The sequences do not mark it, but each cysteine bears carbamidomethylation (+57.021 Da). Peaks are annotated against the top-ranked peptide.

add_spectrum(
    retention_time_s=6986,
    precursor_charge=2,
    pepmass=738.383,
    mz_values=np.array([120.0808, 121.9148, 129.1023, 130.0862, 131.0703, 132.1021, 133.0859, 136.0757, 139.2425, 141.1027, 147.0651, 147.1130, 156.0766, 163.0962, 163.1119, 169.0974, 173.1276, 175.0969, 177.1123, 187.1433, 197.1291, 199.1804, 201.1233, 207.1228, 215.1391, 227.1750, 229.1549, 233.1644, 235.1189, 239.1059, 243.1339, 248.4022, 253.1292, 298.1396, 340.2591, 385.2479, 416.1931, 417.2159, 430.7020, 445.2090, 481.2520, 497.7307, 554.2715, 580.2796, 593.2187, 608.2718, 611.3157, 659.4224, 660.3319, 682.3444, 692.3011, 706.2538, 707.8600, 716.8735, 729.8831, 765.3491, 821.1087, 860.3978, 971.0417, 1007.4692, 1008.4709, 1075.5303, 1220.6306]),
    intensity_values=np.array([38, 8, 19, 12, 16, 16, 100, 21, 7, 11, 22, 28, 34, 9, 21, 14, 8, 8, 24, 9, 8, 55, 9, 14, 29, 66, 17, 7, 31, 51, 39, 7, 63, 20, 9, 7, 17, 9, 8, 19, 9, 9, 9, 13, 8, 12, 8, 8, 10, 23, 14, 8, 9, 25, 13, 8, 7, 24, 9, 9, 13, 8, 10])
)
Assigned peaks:
ion	m/z
y1 +H	156.0766
y2 +P	253.1292
y3 +Y	416.1931
y5 +EF	692.3011
y7 +PA	860.3978
y7^2	430.7020
y8 +F	1007.4692
b2 +LL	227.1750
b3 +L	340.2591
y2-H2O	235.1189
a2	199.1804
internal PAE	298.1396
internal EFPA	445.2090
internal PAEFY	608.2718
imm F	120.0808
imm Y	136.0757
Candidate sequences:
#1 LLLEFPAEFYPH - 99%
Modifications: none
Chemical formula: C74H102N14O18
Theoretical neutral mass: 1474.7497 Da
Share of listed intensity explained: 37%
Bond coverage: 8 of 11
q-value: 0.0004
Protein: Mitogen-activated protein kinase kinase kinase 1 (MAP3K1, Q13233)
Location: 764-775
Precursor neutral mass: 1474.751 Da
Stretches of unproven order: P6-A7, E8-F9

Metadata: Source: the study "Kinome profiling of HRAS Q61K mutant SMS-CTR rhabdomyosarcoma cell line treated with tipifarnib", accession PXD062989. The sample was taken from Homo sapiens. Recorded for this sample: strain: SMS-CTR; material: rhabdomyosarcoma cell line; genotype: HRAS Q61K mutant; extract: multiplexed kinase inhibitor bead enrichment. enzyme=trypsin. The instrument in this experiment was Q Exactive HF; ions were fragmented by HCD.